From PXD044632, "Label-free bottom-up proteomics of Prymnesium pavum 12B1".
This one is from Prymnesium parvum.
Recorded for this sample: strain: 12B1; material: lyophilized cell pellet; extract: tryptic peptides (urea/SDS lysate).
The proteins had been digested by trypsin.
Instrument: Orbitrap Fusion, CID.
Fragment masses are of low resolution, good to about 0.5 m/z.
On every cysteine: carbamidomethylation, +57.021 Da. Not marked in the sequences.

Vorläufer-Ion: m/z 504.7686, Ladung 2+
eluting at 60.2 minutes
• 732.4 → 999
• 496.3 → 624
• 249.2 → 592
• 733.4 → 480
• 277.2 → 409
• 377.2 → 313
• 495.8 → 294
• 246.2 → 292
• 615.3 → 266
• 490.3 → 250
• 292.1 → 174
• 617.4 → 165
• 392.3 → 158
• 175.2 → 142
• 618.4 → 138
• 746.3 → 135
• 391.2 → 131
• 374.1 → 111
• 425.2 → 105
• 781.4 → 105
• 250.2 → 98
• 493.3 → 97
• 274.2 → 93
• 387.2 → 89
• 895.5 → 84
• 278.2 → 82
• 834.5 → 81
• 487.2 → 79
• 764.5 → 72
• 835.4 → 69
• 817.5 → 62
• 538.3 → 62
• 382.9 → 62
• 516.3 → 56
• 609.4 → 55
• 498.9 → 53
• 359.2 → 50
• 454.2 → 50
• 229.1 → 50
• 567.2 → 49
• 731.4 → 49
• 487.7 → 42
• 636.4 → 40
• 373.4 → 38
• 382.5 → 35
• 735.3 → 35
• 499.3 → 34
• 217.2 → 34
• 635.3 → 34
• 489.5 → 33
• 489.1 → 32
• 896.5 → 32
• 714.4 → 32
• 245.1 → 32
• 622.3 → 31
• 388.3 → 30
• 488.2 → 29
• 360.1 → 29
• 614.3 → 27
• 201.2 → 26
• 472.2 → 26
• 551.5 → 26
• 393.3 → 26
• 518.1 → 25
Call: LYDTELVR - very strong
Precursor mass error: -6.1 ppm
Observed mass: 1007.523 Da
Order not shown by the fragments: none
Annotation: y6 = 732.4; precursor-18^2 = 496.3; a2 = 249.2; y6 M+1 = 733.4; b2 = 277.2; y5 = 617.4; b3 = 392.3; y1 = 175.2; b3-18 = 374.1; b4 = 493.3; y2 = 274.2; y3 = 387.2; y7 = 895.5; b7 = 834.5; y4 = 516.3; y4-17 = 499.3; y7 M+1 = 896.5; y6-18 = 714.4; b5 = 622.3; y3 M+1 = 388.3; b3 M+1 = 393.3